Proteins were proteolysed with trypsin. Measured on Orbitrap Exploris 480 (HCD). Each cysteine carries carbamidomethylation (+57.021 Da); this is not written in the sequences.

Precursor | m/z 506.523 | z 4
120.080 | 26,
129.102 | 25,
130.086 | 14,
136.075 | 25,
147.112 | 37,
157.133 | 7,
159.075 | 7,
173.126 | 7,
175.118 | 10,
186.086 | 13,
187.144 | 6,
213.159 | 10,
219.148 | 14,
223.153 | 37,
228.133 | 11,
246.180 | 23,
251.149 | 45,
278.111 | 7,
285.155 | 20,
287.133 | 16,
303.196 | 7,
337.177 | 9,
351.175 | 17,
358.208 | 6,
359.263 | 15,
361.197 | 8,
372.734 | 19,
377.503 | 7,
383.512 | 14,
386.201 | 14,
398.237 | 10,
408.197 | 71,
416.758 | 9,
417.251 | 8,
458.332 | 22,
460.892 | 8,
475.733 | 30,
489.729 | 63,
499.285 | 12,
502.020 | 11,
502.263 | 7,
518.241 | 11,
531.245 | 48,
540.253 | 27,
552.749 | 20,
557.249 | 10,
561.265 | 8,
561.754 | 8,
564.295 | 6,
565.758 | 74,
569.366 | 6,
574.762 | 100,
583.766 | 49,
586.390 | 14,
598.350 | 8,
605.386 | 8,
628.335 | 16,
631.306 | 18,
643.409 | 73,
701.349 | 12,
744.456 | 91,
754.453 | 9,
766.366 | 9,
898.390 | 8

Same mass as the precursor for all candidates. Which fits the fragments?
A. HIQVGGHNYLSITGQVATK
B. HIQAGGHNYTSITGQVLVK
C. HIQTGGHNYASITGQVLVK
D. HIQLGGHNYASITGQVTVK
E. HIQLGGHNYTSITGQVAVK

Answer B: HIQAGGHNYTSITGQVLVK. Matched fragment ions of the b and y series: 2 for A, 16 for B, 12 for C, 3 for D and 3 for E.

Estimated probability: 0.99
Annotation:
y1: 147.112
y2: 246.180
y3: 359.263
y4: 458.332
y5: 586.390
y6: 643.409
y7: 744.456
y7++: 372.734
b2: 251.149
b7: 701.349
b7++: 351.175
b8++: 408.197
b9++: 489.729
b10++: 540.253
b11++: 583.766
b13+++: 460.892
y1-H2O: 129.102
y1-NH3: 130.086
y5-NH3: 569.366
b3-H2O: 361.197
b10-H2O++: 531.245
b11-H2O++: 574.762
b12-H2O++: 631.306
a2: 223.153
parent-H2O++++: 502.020
parent-NH3++++: 502.263
TG internal: 159.075
GQ internal: 186.086
VL internal: 213.159
QV internal: 228.133
NY internal: 278.111
GQV internal: 285.155
TGQ internal: 287.133
TGQV internal: 386.201
GQVL internal: 398.237
imm Y: 136.075